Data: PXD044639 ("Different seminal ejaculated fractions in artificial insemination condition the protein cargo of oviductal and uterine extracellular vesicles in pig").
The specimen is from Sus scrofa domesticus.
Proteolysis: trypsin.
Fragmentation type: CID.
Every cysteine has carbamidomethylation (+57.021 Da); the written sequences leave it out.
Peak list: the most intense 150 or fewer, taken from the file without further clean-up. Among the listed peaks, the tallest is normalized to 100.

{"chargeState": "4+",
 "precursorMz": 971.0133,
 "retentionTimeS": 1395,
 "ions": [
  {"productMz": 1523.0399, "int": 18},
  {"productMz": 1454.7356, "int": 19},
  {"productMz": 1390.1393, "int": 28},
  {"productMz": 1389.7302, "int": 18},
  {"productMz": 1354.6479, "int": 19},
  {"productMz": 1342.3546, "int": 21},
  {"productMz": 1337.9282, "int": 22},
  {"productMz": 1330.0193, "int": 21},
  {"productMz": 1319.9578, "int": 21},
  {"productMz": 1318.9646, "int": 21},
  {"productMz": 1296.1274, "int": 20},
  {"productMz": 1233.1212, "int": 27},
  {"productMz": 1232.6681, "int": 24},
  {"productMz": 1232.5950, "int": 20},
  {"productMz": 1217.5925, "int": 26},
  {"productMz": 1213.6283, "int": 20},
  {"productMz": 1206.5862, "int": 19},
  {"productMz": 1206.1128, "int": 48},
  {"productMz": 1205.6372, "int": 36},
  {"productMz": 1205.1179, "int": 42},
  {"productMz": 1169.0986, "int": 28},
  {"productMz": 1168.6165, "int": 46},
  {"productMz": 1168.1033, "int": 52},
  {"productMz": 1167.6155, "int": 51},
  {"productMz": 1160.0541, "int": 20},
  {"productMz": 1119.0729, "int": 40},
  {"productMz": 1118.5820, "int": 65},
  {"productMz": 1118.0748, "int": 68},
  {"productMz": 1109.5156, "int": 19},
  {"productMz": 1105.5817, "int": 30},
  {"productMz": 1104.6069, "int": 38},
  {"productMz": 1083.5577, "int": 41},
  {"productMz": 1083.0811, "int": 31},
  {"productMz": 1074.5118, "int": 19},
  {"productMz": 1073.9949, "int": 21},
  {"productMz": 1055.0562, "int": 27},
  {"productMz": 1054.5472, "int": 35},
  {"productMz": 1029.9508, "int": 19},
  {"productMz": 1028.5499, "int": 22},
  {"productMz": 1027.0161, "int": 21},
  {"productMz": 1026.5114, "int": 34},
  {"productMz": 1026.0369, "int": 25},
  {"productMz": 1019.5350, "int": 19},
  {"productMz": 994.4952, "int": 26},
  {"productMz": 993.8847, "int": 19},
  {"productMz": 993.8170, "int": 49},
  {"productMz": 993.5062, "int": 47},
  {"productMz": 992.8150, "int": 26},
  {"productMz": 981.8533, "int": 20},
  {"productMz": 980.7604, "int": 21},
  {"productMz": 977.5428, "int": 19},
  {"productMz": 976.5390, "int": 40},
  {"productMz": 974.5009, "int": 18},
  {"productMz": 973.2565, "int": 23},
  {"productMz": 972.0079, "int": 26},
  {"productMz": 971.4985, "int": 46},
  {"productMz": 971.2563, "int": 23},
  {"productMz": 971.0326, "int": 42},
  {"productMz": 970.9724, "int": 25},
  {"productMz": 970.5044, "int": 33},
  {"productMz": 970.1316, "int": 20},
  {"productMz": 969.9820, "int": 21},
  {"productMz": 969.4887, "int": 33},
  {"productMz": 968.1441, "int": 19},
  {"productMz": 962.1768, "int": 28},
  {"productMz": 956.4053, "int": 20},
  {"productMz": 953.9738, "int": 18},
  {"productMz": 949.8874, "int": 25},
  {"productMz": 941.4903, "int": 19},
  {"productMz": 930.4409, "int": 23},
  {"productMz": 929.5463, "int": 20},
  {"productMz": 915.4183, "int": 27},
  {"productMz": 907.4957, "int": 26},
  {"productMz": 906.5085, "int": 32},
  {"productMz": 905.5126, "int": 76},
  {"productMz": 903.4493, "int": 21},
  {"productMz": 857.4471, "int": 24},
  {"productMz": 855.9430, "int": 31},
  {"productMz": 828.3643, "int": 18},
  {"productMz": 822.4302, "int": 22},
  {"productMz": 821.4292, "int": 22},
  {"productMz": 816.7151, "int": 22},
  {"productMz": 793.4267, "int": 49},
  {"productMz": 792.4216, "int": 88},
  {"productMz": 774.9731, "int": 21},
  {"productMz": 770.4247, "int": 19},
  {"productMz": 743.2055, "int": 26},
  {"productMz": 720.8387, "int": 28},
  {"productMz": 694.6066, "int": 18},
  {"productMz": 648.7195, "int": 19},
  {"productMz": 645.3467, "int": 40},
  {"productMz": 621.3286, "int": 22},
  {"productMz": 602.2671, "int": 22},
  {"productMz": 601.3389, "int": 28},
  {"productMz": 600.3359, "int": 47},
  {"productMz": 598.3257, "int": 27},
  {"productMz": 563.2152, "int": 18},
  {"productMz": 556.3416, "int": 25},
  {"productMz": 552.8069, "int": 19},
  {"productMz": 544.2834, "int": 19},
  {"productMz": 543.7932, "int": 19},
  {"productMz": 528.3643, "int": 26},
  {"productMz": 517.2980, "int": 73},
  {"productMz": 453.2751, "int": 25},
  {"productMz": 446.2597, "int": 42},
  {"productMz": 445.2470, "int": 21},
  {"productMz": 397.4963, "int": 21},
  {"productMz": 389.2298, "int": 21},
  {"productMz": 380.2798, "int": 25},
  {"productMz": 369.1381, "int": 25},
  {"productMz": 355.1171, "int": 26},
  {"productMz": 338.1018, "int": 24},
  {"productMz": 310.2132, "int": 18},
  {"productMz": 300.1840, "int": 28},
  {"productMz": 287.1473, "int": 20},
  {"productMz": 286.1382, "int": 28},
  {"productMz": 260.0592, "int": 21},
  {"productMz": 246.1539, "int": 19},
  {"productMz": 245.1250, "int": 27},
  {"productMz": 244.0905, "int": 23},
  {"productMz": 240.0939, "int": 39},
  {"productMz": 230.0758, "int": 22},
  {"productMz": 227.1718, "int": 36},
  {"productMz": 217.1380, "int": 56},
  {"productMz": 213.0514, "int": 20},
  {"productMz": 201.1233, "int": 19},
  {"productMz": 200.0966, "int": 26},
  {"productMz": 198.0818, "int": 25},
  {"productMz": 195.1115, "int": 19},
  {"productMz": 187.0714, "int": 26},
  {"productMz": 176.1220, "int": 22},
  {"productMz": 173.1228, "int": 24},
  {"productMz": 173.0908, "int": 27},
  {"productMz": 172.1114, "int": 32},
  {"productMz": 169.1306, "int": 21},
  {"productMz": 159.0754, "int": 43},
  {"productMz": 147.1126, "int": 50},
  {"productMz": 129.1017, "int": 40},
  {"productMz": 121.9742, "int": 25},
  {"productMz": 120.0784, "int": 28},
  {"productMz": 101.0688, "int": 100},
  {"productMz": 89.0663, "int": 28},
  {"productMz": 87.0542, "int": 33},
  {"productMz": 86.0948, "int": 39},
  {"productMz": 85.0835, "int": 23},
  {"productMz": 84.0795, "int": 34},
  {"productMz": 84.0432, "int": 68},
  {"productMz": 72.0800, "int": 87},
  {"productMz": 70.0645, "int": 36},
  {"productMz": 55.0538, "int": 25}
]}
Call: MLVVLLQANRDPDGRIDEAQVEQDAQALFQAGELK
Certainty: fairly confident, 90%
Mods: none | Formula: C167H274N48O56S | Precursor mass error: +11.6 ppm | Matched intensity: 28% | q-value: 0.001 | Residues the ladder does not order: M1-L5, L6-Q20, E22-A25, G32-L34
Peak identities:
- y7, 792.4216
- Imm-V, 72.0800
- y8, 905.5126
- y5, 517.2980
- b20^2+, 1118.0748
- Imm-E-H2O, 84.0432
- b20^2+ iso1, 1118.5820
- a2, 217.1380
- b21^2+, 1167.6155
- y1, 147.1126
- y7 iso1, 793.4267
- y4, 446.2597
- y6, 645.3467
- y1-H2O, 129.1017
- y9, 976.5390
- Imm-L/I, 86.0948
- y10, 1104.6069
- Imm-P, 70.0645
- Imm-K-NH3, 84.0795
- Imm-N, 87.0542
- y8 iso1, 906.5085
- Imm-F, 120.0784
- b27^3+, 992.8150
- b5, 556.3416
- y10^2+, 552.8069
- y10-H2O^2+, 543.7932
- y10-NH3^2+, 544.2834
- y9 iso1, 977.5428